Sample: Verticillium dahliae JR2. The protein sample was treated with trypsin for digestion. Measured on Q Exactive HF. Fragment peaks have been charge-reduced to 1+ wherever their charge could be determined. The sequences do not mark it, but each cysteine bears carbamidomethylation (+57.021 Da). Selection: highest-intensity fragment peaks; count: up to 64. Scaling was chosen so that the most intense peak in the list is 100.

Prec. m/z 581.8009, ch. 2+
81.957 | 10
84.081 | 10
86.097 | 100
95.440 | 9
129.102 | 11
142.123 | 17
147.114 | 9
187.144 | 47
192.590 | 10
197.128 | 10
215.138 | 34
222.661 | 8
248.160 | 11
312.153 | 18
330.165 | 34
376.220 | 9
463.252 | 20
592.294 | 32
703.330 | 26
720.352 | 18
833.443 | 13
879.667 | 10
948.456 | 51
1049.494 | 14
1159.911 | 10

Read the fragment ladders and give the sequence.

Precursor m/z 581.8009 at 2+ works out to 1161.587 Da neutral mass.

y ladder, starting at 19.018 for water plus a proton, read from the C-terminus:
y1 147.114: +128.096 = K
y2 248.160: +101.046 = T
y3 376.220: +128.060 = Q
y4 463.252: +87.032 = S
y5 592.294: +129.042 = E
y6 720.352: +128.058 = Q
y7 833.443: +113.091 = L/I
y8 948.456: +115.013 = D
y9 1049.494: +101.038 = T
From the last y ion to the whole peptide (MH+): 113.10 = L/I

b ions read from the N-terminal end; the starting point is a proton (1.007):
b2 215.138: +214.131 = a gap, perhaps L/I + T
b3 330.165: +115.027 = D

Result: LTDLQESQTK, 1161.588 Da (calculated). The steps do not tell L from I, so the letters chosen there are not shown by the ladders.

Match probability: 99%
Ion assignments: 86.097: immonium L/I | 948.456: y8 | 187.144: a2 | 330.165: b3 | 215.138: b2 | 592.294: y5 | 703.330: y6-17 | 463.252: y4 | 720.352: y6 | 312.153: b3-18 | 1049.494: y9 | 833.443: y7 | 129.102: y1-18 | 248.160: y2 | 197.128: b2-18 | 84.081: immonium K-17 | 376.220: y3 | 147.114: y1